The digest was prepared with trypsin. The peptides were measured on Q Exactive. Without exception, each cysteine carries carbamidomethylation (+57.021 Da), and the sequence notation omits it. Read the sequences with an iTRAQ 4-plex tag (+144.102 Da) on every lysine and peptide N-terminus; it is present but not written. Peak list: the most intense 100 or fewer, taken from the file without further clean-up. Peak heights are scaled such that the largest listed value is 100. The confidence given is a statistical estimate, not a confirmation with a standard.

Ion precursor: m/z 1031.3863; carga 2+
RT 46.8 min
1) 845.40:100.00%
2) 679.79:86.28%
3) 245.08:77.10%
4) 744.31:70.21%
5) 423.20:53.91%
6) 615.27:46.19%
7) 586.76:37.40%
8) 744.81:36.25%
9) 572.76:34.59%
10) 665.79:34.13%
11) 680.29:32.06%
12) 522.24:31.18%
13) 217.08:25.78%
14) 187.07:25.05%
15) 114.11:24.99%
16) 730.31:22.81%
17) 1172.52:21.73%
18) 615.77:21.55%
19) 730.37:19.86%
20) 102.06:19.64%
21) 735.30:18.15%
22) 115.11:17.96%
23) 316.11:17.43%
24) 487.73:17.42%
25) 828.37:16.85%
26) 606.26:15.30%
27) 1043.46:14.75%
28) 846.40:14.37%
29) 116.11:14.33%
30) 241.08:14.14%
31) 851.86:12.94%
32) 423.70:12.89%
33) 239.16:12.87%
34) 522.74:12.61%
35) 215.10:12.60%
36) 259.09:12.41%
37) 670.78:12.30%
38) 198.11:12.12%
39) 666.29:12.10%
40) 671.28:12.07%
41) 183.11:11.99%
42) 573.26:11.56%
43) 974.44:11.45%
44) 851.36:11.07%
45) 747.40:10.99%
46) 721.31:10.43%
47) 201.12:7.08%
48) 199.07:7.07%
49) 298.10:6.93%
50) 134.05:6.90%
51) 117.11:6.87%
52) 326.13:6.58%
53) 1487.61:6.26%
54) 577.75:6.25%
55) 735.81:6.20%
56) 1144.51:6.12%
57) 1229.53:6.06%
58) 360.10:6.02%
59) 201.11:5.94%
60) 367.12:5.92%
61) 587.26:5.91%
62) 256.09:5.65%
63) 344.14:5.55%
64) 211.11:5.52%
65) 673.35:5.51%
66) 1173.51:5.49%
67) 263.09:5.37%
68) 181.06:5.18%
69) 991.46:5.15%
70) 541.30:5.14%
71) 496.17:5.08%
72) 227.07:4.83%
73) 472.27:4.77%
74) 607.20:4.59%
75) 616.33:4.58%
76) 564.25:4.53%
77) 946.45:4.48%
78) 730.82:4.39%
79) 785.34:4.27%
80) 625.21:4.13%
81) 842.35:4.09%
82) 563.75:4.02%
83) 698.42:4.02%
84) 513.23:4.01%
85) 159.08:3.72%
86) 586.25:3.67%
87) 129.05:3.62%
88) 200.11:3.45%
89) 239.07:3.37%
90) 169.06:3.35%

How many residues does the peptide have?
It contains 19 residues.

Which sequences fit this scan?
RGGGSGGGDES(+79.97)EGEEVDED
Est. probability: 99%
Competing matches: n/a

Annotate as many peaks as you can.
102.06 -> E immonium; 114.11 -> reporter ion; 115.11 -> reporter ion; 116.11 -> reporter ion; 117.11 -> reporter ion; 134.05 -> y1+; 159.08 -> EG-CO internal; 169.06 -> EG-H2O internal; 187.07 -> EG internal; 215.10 -> VD internal; 241.08 -> EE-H2O internal; 245.08 -> y2-H2O+; 259.09 -> EE internal; 263.09 -> y2+; 298.10 -> EGE-H2O internal; 316.11 -> EGE internal; 326.13 -> EVD-H2O internal; 344.14 -> EVD internal; 360.10 -> y3-H2O+; 423.20 -> b9++; 423.70 -> b9++ isotope; 472.27 -> b4+; 487.73 -> b10++; 522.24 -> b11-H3PO4++; 522.74 -> b11-H3PO4++ isotope; 541.30 -> b5-H2O+; 586.76 -> b12-H3PO4++; 587.26 -> b12-H3PO4++ isotope; 615.27 -> b13-H3PO4++; 615.77 -> b13-H3PO4++ isotope; 616.33 -> b6+; 673.35 -> b7+; 679.79 -> b14-H3PO4++; 680.29 -> b14-H3PO4++ isotope; 730.37 -> b8+; 744.31 -> b15-H3PO4++; 744.81 -> b15-H3PO4++ isotope; 828.37 -> b9-NH3+; 845.40 -> b9+; 846.40 -> b9+ isotope; 851.36 -> b17-H3PO4++; 851.86 -> b17-H3PO4++ isotope; 946.45 -> a10+; 974.44 -> b10+; 1043.46 -> b11-H3PO4+; 1172.52 -> b12-H3PO4+; 1173.51 -> b12-H3PO4+ isotope; 1229.53 -> b13-H3PO4+; 1487.61 -> b15-H3PO4+

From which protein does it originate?
Transcriptional regulator protein Pur-beta (Purb, O35295), residues 306 to 324.

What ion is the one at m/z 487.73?
Identity of m/z 487.73: b10++ - the first 10 residues (RGGGSGGGDE), charge 2+.

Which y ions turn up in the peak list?
y1 and y2.